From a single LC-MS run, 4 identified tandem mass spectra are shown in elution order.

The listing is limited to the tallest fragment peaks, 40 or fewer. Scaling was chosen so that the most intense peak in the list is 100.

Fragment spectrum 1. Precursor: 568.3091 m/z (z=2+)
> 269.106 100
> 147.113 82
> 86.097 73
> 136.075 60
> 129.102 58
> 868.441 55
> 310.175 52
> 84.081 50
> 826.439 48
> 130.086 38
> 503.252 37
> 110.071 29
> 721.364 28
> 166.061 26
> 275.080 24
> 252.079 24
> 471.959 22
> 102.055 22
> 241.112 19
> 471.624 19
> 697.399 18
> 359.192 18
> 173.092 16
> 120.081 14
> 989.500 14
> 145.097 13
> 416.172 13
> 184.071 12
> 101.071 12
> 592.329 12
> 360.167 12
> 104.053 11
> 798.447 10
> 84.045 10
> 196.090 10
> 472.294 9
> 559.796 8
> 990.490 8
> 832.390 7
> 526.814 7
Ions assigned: {"147.113": "y1 +K", "310.175": "y2 +Y", "697.399": "b6", "826.439": "b7 +E", "989.500": "b8 +Y", "129.102": "y1-H2O", "130.086": "y1-NH3", "798.447": "a7", "559.796": "precursor-NH3++", "84.045": "Imm-E-H2O", "84.081": "Imm-K-NH3", "86.097": "Imm-L/I", "101.071": "Imm-Q", "102.055": "Imm-E", "136.075": "Imm-Y"}
ID: RIQGIEEYK
Probability correct: 90%
Modifications: none | Chemical formula: C50H82N14O16 | Precursor mass error: +0.3 ppm | Bonds covered: 3 of 8

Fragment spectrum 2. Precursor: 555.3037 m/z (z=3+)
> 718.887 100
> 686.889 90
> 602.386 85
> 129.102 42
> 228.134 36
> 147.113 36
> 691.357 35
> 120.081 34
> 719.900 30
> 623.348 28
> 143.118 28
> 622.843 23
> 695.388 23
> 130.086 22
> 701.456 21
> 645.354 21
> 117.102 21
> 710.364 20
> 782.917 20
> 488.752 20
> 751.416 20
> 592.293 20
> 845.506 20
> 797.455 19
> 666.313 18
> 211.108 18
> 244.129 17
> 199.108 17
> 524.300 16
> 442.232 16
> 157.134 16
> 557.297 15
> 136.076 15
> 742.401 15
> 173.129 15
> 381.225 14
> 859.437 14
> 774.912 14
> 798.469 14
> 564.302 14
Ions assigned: {"147.113": "y1 +K", "645.354": "y10++", "718.887": "y11++ +F", "782.917": "y12++ +Q", "228.134": "b2 +VQ", "129.102": "y1-H2O", "130.086": "y1-NH3", "686.889": "y11-CH4SO++", "211.108": "b2-NH3", "120.081": "Imm-F"}
ID: VQFLELNM(+15.99)RRDVK
Probability correct: 90%
Modifications: oxidation on M8 | Chemical formula: C72H122N22O21S | Precursor mass error: +1.0 ppm | Bonds covered: 4 of 12

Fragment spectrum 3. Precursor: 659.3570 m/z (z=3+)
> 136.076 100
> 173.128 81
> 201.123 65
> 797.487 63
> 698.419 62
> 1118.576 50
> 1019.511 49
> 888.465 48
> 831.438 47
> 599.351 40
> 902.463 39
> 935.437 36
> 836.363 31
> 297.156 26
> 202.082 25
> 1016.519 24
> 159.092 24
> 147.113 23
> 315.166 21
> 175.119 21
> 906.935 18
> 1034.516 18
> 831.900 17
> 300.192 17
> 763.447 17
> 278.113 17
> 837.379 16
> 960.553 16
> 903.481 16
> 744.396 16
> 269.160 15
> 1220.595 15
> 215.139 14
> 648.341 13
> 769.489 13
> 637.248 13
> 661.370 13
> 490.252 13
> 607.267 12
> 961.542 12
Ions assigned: {"175.119": "y1 +R", "744.396": "y6", "831.438": "y7 +S", "902.463": "y8 +A", "1016.519": "y9 +N", "599.351": "b5", "698.419": "b6 +V", "797.487": "b7 +V", "960.553": "b8 +Y", "769.489": "a7", "136.076": "Imm-Y"}
ID: TRIIDVVYNASNNELVR
Probability correct: 99%
Modifications: none | Chemical formula: C85H142N26O28 | Precursor mass error: +0.2 ppm | Bonds covered: 8 of 16

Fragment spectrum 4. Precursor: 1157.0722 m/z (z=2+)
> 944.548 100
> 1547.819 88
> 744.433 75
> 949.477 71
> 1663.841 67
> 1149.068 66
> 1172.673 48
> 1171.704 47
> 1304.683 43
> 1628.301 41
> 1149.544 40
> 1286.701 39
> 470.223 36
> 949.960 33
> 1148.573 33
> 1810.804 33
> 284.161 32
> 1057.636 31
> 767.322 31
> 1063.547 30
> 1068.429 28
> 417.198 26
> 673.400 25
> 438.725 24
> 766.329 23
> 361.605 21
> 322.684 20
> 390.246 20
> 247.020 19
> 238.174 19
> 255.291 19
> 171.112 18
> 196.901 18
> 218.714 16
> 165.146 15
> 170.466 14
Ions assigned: {"673.400": "y5", "744.433": "y6 +A", "944.548": "y8 +SL", "1057.636": "y9 +I", "1286.701": "y11 +DN", "1547.819": "y13 +NF", "417.198": "b4", "766.329": "b7 +AYD", "284.161": "b3-H2O", "470.223": "b5-H2O", "1148.573": "precursor-NH3++", "1149.068": "precursor-NH3++ M+1"}
ID: TSIDAYDNFDNISLAQRLEK
Probability correct: 90%
Modifications: none | Chemical formula: C100H157N27O36 | Precursor mass error: +0.6 ppm | Bonds covered: 7 of 19

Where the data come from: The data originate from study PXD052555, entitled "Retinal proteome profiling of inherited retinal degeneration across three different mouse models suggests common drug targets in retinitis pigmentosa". This one is from Mus musculus. Experimental condition: material: retina; genotype: wild type; health: healthy; time: postnatal day 38; setting: dark rearing to postnatal day 28, then cyclic light rearing for 9 days; sex: female. Proteolysis was carried out with trypsin. The peptide ions were fragmented by HCD; the mass spectrometer was Q Exactive.